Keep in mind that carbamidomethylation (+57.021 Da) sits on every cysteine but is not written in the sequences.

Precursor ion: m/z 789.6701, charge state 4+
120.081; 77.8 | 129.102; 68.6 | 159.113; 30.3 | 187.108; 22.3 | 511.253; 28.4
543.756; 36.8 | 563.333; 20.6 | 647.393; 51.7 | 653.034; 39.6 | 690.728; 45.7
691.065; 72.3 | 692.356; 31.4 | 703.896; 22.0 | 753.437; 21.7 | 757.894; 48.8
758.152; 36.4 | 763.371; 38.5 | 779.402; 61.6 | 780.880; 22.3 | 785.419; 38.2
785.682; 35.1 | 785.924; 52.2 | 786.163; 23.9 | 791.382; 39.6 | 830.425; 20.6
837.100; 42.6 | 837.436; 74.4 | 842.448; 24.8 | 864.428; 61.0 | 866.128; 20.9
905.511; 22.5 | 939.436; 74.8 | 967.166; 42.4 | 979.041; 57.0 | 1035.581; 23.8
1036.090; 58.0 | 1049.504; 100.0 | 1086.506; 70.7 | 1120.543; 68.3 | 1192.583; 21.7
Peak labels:
y4 563.333
y6 779.402
y7 939.436
y8 1086.506
y8++ 543.756
y21+++ 837.100
y24+++ 967.166
b2++ 129.102
b5 647.393
b16++ 905.511
b17++ 979.041
b17+++ 653.034
b18++ 1035.581
b18+++ 690.728
parent-NH3++++ 785.419
imm. F 120.081
b18+++ isotope 691.065
y21+++ isotope 837.436
b18++ isotope 1036.090
Top hit: KKFKDPNAPKRPPSAFFLFCSEYRPK - fairly high
Formula: C148H223N39O36S | Precursor error: -0.8 ppm | Intensity explained: 56% | Bonds covered: 8 of 25 | Taxon: Homo sapiens | Neutral mass: 3154.651 Da

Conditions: Species: Homo sapiens. Recorded for this sample: extract: K-GG peptide immunoprecipitation; treatment: none. The protease here was trypsin. Peptide fragmentation: HCD.